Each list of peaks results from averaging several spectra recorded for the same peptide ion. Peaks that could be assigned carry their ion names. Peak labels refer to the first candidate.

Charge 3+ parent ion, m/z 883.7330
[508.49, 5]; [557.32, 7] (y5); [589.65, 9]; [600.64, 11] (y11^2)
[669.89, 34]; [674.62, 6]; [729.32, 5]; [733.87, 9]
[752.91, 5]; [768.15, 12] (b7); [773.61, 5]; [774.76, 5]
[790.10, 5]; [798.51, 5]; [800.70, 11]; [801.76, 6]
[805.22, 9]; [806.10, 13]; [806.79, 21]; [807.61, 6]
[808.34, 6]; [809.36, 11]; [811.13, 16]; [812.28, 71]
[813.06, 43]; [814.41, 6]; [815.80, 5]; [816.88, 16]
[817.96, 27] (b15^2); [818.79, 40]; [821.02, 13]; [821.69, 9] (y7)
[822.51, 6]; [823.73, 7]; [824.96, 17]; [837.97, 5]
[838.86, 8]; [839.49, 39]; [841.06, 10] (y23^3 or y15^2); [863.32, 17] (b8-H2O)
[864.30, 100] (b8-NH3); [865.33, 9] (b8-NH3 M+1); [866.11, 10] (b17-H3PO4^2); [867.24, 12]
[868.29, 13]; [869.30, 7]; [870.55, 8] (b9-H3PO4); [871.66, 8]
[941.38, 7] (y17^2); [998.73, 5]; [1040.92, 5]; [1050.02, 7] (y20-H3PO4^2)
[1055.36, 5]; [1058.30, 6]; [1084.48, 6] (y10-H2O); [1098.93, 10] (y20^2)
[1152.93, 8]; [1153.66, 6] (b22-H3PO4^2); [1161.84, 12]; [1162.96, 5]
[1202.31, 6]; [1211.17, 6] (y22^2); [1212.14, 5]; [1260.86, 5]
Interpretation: (me2)-TVGS(ph)SNNISVQ(deam)SS(ph)PSHGYTPTIAK(me2)
Confidence: very weak
Could also be: (me2)-TVGSS(ph)NNISVQ(deam)SS(ph)PSHGYTPTIAK(me2) [very weak]; (me2)-TVGS(ph)SNNIS(ph)VQ(deam)SSPSHGYTPTIAK(me2) [very weak]; (me2)-TVGS(ph)SNNISVQ(deam)SSPS(ph)HGYTPTIAK(me2) [very weak]

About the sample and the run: The sample comes from Arabidopsis thaliana. Fragmentation type: CID. MS2 resolution: low (0.5 m/z tolerance).